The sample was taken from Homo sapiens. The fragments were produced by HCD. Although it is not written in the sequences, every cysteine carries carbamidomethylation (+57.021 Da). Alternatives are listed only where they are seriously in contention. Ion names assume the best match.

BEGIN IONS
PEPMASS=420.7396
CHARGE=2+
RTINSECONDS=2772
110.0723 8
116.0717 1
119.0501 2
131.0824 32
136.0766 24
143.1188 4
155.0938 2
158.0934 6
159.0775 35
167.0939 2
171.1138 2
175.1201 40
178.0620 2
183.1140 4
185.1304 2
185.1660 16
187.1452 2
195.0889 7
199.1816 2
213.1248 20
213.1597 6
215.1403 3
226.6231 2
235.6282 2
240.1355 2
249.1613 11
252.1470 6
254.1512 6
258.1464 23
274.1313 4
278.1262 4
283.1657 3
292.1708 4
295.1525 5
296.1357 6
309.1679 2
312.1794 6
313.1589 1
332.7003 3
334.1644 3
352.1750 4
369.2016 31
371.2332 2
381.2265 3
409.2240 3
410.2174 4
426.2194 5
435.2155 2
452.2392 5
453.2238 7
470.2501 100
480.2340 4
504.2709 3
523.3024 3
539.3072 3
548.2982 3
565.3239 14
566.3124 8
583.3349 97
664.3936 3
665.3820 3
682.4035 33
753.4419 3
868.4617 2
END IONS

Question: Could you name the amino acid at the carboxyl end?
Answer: Arginine, R.

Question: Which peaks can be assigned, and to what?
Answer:
- y(1), 175.1201
- y(2), 312.1794
- y(3), 369.2016
- y(4), 470.2501
- y(4) 2+, 235.6282
- y(5), 583.3349
- y(5) 2+, 292.1708
- y(6), 682.4035
- y(7), 753.4419
- b(2), 159.0775
- b(3), 258.1464
- b(4), 371.2332
- y(1)-NH3, 158.0934
- y(2)-NH3, 295.1525
- y(3)-NH3, 352.1750
- y(4)-H2O, 452.2392
- y(4)-NH3, 453.2238
- y(4)-H2O 2+, 226.6231
- y(5)-H2O, 565.3239
- y(5)-NH3, 566.3124
- y(5)-H2O 2+, 283.1657
- y(6)-H2O, 664.3936
- y(6)-NH3, 665.3820
- y(6)-H2O 2+, 332.7003
- b(3)-H2O, 240.1355
- a(2), 131.0824
- internal-AV-CO, 143.1188
- internal-GH-CO, 167.0939
- internal-AV, 171.1138
- internal-VL-CO, 185.1660
- internal-LT-CO, 187.1452
- internal-GH, 195.0889
- internal-VL, 213.1597
- internal-LT, 215.1403
- internal-TGH-H2O, 278.1262
- internal-TGH, 296.1357
- internal-LTGH, 409.2240
- imm(H), 110.0723

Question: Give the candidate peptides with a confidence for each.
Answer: SAVLTGHR
Confidence: 99%
Could also be: nothing close